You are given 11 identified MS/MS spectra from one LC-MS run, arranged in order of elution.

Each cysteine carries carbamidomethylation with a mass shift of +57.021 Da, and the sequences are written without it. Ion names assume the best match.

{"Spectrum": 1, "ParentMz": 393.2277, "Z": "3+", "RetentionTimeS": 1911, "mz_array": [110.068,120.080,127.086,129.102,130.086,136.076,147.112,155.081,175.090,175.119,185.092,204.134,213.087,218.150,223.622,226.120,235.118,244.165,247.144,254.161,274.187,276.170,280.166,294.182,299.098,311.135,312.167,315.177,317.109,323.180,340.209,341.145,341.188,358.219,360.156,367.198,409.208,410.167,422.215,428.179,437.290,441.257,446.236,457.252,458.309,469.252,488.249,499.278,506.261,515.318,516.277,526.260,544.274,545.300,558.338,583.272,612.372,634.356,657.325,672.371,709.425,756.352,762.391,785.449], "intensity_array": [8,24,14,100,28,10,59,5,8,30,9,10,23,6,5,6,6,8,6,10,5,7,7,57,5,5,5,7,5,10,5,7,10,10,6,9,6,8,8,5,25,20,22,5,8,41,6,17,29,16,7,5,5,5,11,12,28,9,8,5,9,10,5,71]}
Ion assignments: y1 +K 147.11 | y2 +A 218.15 | y5 +PSL 515.32 | y6 +P 612.37 | y7 +P 709.43 | b2 +RP 254.16 | b3 +S 341.19 | b4 +Q 469.25 | y1-H2O 129.10 | y1-NH3 130.09 | b3-H2O 323.18 | a4 441.26
Best hit: RPSQPPPSLAK
How sure: 0.99
Chemical formula: C52H88N16O15; Explained intensity: 36%; Source protein: C2HC/C3H-type domain-containing protein (g.35379, A0A1B6F175); Position in protein: 277-287; Precursor neutral mass: 1176.661 Da
Likely also present: KGGDSVKPDFK [z=3] - y2 294.18 | y3 409.21 | y4 506.26 | b6 544.27 | y5 634.36 | b7 672.37

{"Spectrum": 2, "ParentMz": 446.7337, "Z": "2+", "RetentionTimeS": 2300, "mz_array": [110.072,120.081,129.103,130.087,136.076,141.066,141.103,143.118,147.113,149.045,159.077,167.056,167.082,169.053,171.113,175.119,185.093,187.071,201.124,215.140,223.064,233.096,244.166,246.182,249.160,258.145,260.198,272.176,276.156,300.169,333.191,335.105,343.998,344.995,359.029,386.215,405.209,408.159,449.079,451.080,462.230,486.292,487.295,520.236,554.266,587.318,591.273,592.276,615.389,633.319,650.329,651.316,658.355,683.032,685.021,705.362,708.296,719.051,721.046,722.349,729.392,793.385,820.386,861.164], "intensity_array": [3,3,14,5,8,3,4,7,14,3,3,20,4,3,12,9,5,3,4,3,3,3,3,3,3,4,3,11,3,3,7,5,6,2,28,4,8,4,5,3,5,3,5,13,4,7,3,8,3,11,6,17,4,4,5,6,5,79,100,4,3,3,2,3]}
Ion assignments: y1 +K 147.11 | y2 +P 244.17 | y4 +YM[Oxidation] 554.27 | y5 +P 651.32 | y6 +A 722.35 | y7 +A 793.39 | b2 +VA 171.11 | y1-H2O 129.10 | y1-NH3 130.09 | y5-CH4SO 587.32 | y6-CH4SO 658.36 | y7-CH4SO 729.39 | a2 143.12 | imm(Y) 136.08
Best hit: VAAPYM[Oxidation]PK
How sure: 0.90
Chemical formula: C41H65N9O11S; Explained intensity: 19%; Source protein: Protein kinase domain-containing protein (g.16810, A0A1B6EMR9); Position in protein: 335-342; Precursor neutral mass: 891.453 Da

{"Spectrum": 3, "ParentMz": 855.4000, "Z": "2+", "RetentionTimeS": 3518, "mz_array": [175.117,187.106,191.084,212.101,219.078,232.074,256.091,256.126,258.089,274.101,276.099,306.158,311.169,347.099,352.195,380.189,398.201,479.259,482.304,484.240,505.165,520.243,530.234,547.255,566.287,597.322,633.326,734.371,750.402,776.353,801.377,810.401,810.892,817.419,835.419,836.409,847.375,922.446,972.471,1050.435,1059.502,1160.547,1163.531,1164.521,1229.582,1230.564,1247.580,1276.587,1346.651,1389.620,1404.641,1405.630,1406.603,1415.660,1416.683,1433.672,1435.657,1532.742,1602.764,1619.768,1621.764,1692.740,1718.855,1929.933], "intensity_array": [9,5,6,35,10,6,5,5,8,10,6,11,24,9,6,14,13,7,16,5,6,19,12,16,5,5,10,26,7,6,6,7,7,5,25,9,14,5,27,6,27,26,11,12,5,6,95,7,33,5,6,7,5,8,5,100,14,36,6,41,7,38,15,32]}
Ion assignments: y1 +R 175.12 | y2 +M 306.16 | y9 1050.44 | y10 +I 1163.53 | y12 +QD 1406.60 | b4 547.26 | b9 1059.50 | b12 +SEE 1404.64 | y12-NH3 1389.62 | b4-NH3 530.23
Best hit: RFQDIGVENSEEMR
How sure: 0.90
Chemical formula: C70H112N22O26S; Explained intensity: 11%; Source protein: Fructose-bisphosphate aldolase (g.28722, A0A1B6FL84); Position in protein: 44-57; Precursor neutral mass: 1708.785 Da
Likely also present: MSGECAPNVSVSVSTSHTTISGGGSR [z=3] - b2 219.08 | b3 276.10 | y6 520.24 | y7 633.33 | y8 734.37 | y9 835.42 | y10 972.47 | y12 1160.55 | y13 1247.58 | y14 1346.65 | y15 1433.67 | y16 1532.74 | y18 1718.86 | y20 1929.93

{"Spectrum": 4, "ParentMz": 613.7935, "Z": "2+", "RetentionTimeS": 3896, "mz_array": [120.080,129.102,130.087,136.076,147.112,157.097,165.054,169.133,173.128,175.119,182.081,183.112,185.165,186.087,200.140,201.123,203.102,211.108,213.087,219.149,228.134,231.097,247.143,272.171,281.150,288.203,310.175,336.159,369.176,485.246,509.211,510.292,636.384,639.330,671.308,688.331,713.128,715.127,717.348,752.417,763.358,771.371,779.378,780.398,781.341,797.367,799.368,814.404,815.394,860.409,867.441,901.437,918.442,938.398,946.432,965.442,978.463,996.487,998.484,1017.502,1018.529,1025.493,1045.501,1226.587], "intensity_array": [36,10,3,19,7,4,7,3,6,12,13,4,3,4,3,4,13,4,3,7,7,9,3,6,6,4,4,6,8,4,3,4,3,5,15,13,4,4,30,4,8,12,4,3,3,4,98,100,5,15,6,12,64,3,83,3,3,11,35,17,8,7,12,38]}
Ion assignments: y1 +K 147.11 | y2 +Y 310.18 | y4 +SL 510.29 | y5 +E 639.33 | y6 +I 752.42 | y7 +D 867.44 | y8 +E 996.49 | b2 +TE 231.10 | y1-H2O 129.10 | y1-NH3 130.09 | b2-H2O 213.09 | a2 203.10 | imm(Y) 136.08
Best hit: TEEDIESLYK
How sure: 0.90
Chemical formula: C53H83N11O22; Explained intensity: 11%; Source protein: Cyclic nucleotide-binding domain-containing protein (g.23208, A0A1B6ENL3); Position in protein: 91-100; Precursor neutral mass: 1225.572 Da

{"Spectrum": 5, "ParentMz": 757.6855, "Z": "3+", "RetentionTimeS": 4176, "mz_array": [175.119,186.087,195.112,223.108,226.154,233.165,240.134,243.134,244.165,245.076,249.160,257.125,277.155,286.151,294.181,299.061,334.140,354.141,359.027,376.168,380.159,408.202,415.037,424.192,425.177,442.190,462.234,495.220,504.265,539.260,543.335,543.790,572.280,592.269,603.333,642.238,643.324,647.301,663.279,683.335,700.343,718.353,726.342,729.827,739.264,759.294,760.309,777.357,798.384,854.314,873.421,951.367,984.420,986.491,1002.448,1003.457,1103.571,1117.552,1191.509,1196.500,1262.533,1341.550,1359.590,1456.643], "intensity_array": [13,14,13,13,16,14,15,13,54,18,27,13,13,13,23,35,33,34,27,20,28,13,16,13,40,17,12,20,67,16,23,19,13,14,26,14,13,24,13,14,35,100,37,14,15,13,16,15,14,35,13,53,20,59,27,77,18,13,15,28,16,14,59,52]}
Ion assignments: y3 +DEL 376.17 | y4 +K 504.27 | y5 +V 603.33 | y11 1191.51 | y12 +A 1262.53 | y13 +P 1359.59 | y14 +P 1456.64 | y15 2+ +P 777.36 | b2 +LY 277.16 | b4 +QG 462.23 | b8 718.35 | y2-H2O 243.13 | b6-H2O 572.28 | b8-H2O 700.34 | b9-NH3 798.38 | a2 249.16 | int. GAG 186.09 | int. QGA 257.13 | int. PPAGGD 495.22
Best hit: LYQGAGGAPPPAGGDEDDVKDEL
How sure: 0.90
Chemical formula: C97H147N25O38; Explained intensity: 34%; Source protein: Uncharacterized protein (g.33059, A0A1B6FP92); Position in protein: 637-659; Precursor neutral mass: 2270.035 Da

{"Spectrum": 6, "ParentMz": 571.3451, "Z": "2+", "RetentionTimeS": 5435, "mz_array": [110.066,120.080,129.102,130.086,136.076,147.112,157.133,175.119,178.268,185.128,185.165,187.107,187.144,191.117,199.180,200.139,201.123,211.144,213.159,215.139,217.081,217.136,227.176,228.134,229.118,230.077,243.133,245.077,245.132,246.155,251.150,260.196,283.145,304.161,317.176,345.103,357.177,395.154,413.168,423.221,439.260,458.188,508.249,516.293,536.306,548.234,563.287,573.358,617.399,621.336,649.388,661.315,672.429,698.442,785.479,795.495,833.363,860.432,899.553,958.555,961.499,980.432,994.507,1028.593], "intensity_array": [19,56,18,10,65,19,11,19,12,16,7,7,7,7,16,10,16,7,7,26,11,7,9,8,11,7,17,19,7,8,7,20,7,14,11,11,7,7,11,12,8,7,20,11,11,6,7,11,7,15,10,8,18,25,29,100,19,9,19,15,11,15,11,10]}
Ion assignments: y1 +K 147.11 | y2 +L 260.20 | y5 +DVV 573.36 | y6 +V 672.43 | y8 +NL 899.55 | y9 +E 1028.59 | b2 +IE 243.13 | b3 +N 357.18 | y1-H2O 129.10 | y1-NH3 130.09 | a2 215.14
Best hit: IENLVDVVLK
How sure: 0.99
Chemical formula: C52H92N12O16; Explained intensity: 18%; Precursor neutral mass: 1140.676 Da

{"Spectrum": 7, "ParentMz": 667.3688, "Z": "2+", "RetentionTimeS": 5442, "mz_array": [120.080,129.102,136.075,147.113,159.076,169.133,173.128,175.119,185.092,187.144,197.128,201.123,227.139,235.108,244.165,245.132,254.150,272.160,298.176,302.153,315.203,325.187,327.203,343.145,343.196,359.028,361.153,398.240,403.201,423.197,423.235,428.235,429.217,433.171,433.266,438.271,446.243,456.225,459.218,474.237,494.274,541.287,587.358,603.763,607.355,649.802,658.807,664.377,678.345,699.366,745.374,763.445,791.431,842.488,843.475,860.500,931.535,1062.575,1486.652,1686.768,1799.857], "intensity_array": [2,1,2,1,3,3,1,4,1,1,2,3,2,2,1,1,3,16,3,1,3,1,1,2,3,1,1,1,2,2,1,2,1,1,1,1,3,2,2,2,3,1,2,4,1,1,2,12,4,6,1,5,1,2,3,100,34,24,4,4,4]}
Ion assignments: y1 +R 175.12 | y3 +TF 423.24 | y4 +A 494.27 | y5 +L 607.36 | y6 +G 664.38 | y7 +V 763.45 | y8 +P 860.50 | y9 +A 931.54 | y10 +M 1062.58 | b2 +TG 159.08 | b3 +L 272.16 | b4 +M 403.20 | b5 +A 474.24 | y8-H2O 842.49 | y8-NH3 843.48 | b3-H2O 254.15 | b5-H2O 456.23 | a3 244.17 | a5 446.24 | int. PV-CO 169.13 | int. PV 197.13 | int. LM 245.13 | int. GLM 302.15 | int. APVG 325.19 | int. GLAT 343.20 | int. PVGLA 438.27 | imm(F) 120.08
Best hit: TGLMAPVGLATFR
How sure: 0.99
Chemical formula: C60H100N16O16S; Explained intensity: 77%; Source protein: CASC1 C-terminal domain-containing protein (g.5123, A0A1B6FPG4); Position in protein: 489-501; Precursor neutral mass: 1332.723 Da

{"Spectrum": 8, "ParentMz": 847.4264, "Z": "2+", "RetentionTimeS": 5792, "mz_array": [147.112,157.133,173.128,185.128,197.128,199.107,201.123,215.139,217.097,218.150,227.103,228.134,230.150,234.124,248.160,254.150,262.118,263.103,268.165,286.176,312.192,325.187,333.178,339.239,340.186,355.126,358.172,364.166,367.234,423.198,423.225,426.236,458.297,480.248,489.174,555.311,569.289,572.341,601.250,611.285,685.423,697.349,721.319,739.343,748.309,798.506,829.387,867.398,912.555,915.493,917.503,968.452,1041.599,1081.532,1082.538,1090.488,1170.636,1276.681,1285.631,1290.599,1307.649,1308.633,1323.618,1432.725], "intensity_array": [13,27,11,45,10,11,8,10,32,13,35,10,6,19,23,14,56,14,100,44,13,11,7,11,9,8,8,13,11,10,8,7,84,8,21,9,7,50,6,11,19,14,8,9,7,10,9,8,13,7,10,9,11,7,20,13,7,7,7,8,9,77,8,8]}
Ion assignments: y1 +K 147.11 | y2 +T 248.16 | y4 +PL 458.30 | y5 +N 572.34 | y6 +I 685.42 | y7 +L 798.51 | y8 +N 912.56 | y9 +E 1041.60 | y10 +E 1170.64 | y12 +FD 1432.73 | b2 +FN 262.12 | y2-H2O 230.15 | y5-NH3 555.31 | a2 234.12 | int. PLT 312.19 | int. INP 325.19 | int. NPLT 426.24
Best hit: FNFDEENLINPLTK
How sure: 0.99
Chemical formula: C77H116N18O25; Explained intensity: 32%; Source protein: Dipeptidyl peptidase 3 (g.39086, A0A1B6EWL7); Position in protein: 268-281; Precursor neutral mass: 1692.838 Da

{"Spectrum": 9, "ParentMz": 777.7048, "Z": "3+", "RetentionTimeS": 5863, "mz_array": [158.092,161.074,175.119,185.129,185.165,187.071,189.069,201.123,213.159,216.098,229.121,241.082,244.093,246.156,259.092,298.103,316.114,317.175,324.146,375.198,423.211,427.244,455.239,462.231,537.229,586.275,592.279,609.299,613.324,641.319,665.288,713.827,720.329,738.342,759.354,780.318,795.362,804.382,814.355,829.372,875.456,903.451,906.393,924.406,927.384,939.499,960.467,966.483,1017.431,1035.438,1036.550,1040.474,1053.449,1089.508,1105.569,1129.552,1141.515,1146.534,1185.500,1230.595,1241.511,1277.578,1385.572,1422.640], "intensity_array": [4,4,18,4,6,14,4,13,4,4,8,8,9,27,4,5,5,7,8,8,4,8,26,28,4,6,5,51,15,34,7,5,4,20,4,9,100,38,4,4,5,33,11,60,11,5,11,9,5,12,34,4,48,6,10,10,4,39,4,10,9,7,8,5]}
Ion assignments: y1 +R 175.12 | y2 +A 246.16 | y4 +MC 537.23 | y5 +Q 665.29 | y6 +D 780.32 | y7 +F 927.38 | y8 +L 1040.47 | y9 +T 1141.52 | y11 +DE 1385.57 | b2 +VL 213.16 | y1-NH3 158.09 | a2 185.17
Best hit: VLTFLDEKDETLFDQMCAR
How sure: 0.90
Chemical formula: C101H159N25O34S2; Explained intensity: 12%; Source protein: Uncharacterized protein (g.5574, A0A1B6FEM5); Position in protein: 13-31; Precursor neutral mass: 2330.093 Da
Likely also present: AFVHWYVGEGMEEGEFSEAR [z=3] - y3 375.20 | b4 455.24 | y4 462.23 | y5 609.30 | b5 641.32 | y6 738.34 | y7 795.36 | b6 804.38 | b7 903.45 | y8 924.41 | y9 1053.45 | b10 1146.53 | y11 1241.51 | b11 1277.58

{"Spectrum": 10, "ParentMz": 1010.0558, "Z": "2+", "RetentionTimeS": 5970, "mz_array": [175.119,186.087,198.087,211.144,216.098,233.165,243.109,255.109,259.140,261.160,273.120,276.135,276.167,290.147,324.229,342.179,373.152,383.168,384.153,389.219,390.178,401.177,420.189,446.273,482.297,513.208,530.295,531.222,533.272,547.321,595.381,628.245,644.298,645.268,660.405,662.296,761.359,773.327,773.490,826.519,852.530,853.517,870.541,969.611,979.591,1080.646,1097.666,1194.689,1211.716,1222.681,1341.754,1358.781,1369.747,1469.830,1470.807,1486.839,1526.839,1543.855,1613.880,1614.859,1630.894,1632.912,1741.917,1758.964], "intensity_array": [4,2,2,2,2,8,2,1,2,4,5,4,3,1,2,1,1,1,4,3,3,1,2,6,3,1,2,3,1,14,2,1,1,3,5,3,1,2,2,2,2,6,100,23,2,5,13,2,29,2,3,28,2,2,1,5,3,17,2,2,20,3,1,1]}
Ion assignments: y1 +R 175.12 | y2 +T 276.17 | y4 +GI 446.27 | y5 +T 547.32 | y6 +I 660.41 | y7 +L 773.49 | y8 +P 870.54 | y9 +V 969.61 | y10 +Q 1097.67 | y11 +N 1211.72 | y12 +F 1358.78 | y13 +Q 1486.84 | y14 +G 1543.86 | y15 +S 1630.89 | y16 +Q 1758.96 | b2 +LF 261.16 | b3 +Q 389.22 | b5 +SG 533.27 | y2-NH3 259.14 | y5-NH3 530.30 | y8-H2O 852.53 | y8-NH3 853.52 | y10-NH3 1080.65 | y11-NH3 1194.69 | y12-NH3 1341.75 | y14-NH3 1526.84 | y15-NH3 1613.88 | y16-NH3 1741.92 | a2 233.17 | int. GQ 186.09 | int. QS-H2O 198.09 | int. PL 211.14 | int. QS 216.10 | int. NQ 243.11 | int. QSG-H2O 255.11 | int. QSG 273.12 | int. FQ 276.14 | int. PLI 324.23 | int. NQV 342.18 | int. QFN 390.18 | int. QSGQ 401.18 | int. FQSG 420.19 | int. PLITG 482.30 | int. PLITGI 595.38
Best hit: LFQSGQFNQVPLITGITR
How sure: 0.99
Chemical formula: C92H147N25O26; Explained intensity: 90%; Source protein: Carboxylic ester hydrolase (g.39966, A0A1B6F8S3); Position in protein: 322-339; Precursor neutral mass: 2018.097 Da

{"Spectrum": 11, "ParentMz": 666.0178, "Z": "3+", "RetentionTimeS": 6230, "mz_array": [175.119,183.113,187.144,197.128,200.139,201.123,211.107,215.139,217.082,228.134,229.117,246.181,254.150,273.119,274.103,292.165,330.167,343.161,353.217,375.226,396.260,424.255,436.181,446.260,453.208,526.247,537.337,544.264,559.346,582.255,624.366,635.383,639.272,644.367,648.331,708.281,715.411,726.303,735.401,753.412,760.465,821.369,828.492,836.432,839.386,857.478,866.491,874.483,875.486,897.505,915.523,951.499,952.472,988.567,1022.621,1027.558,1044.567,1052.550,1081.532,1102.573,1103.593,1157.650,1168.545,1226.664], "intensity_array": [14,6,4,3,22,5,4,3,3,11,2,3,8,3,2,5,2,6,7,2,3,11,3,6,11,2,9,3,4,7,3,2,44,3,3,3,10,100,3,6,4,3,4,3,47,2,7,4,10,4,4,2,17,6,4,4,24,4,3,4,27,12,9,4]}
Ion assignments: y1 +R 175.12 | y3 +YD 453.21 | y4 +E 582.26 | y5 +G 639.27 | y6 +S 726.30 | y7 +L 839.39 | y8 +L 952.47 | y10 +SE 1168.55 | b2 +YK 292.17 | b6 644.37 | b7 +A 715.41 | b8 +L 828.49 | b9 +S 915.52 | b10 +E 1044.57 | b11 +L 1157.65 | y2-NH3 273.12 | y3-NH3 436.18 | y7-H2O 821.37 | b9-H2O 897.51 | b10-NH3 1027.56 | int. LS-H2O 183.11 | int. LS 201.12 | int. SE 217.08 | int. PGV 254.15 | int. SGE 274.10 | int. LSE 330.17 | int. PGVV 353.22 | int. PGVVA 424.26 | int. PGVVAL 537.34
Best hit: YKPGVVALSELLSGEYDR
How sure: 0.99
Chemical formula: C90H142N22O29; Explained intensity: 68%; Source protein: Uncharacterized protein (g.47042, A0A1B6F8K8); Position in protein: 129-146; Precursor neutral mass: 1995.032 Da
Likely also present: NLDLDSIIAEVK [z=2] - b2 228.13 | y2 246.18 | b3 343.16 | y4 446.26 | y5 559.35 | y8 874.48

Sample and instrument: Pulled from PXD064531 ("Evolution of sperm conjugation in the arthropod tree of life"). Conditions of this sample: organism: Cuerna striata; material: spermatostyles (pooled from several males); extract: SDS-PAGE gel slice, in-gel tryptic digest; fraction: gel slice 2. Proteolytic enzyme: trypsin. Source instrument: Orbitrap Fusion Lumos.